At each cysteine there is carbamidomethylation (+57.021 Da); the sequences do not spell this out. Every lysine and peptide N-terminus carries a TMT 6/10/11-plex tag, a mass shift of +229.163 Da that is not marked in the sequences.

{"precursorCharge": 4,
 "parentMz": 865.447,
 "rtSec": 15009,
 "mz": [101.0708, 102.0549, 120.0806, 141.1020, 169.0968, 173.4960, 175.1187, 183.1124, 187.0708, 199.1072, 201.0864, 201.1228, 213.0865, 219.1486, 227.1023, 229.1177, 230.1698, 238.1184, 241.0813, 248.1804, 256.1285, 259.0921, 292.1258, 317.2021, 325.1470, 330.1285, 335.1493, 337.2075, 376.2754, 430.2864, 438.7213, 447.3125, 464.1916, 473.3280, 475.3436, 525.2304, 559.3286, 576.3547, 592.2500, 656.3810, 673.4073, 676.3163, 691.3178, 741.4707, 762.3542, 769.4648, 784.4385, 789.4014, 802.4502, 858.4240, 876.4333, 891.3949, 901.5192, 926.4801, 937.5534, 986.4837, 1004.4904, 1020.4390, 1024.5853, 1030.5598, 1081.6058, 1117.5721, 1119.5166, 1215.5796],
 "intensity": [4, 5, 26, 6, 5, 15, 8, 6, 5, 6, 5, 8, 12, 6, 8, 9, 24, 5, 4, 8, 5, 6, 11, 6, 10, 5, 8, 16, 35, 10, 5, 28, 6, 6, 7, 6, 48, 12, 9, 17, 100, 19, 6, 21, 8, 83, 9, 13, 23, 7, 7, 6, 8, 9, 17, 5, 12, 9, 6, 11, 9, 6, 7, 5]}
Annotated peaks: 102.0549 (immonium E), 120.0806 (immonium F), 141.1020 (PA-CO internal), 169.0968 (PA internal), 187.0708 (GE internal), 199.1072 (EP-CO internal), 201.0864 (EA internal), 201.1228 (VE-CO internal), 213.0865 (PD internal), 227.1023 (EP internal), 229.1177 (VE internal), 230.1698 (cleaved tag), 238.1184 (PAS-H2O internal), 241.0813 (EE-H2O internal), 256.1285 (PAS internal), 259.0921 (EE internal), 317.2021 (b1), 330.1285 (EEA internal), 337.2075 (y4++), 376.2754 (y1), 430.2864 (b2), 447.3125 (y2), 525.2304 (PASGPD internal), 559.3286 (b3), 576.3547 (y3), 656.3810 (b4), 673.4073 (y4), 741.4707 (a5), 769.4648 (b5), 784.4385 (y5-H2O), 802.4502 (y5), 901.5192 (y6), 937.5534 (b7), 1024.5853 (b8), 1030.5598 (y7), 1081.6058 (b9)
Peptide: SLEPLPASGPDFGGLGEEAEFVEVEPEAK (almost certain, 99%)
Elemental formula: C150[13C]8H242N32[15N]2O52; Theoretical neutral mass: 3457.7546 Da; Bond coverage: 15 of 28; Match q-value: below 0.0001; Neutral mass: 3457.759 Da

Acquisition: Species: Sus scrofa domesticus. Sample details: strain: Large White; material: myocardial tissue. Enzyme used for proteolysis: trypsin. The instrument in this experiment was Orbitrap Fusion; ions were fragmented by HCD.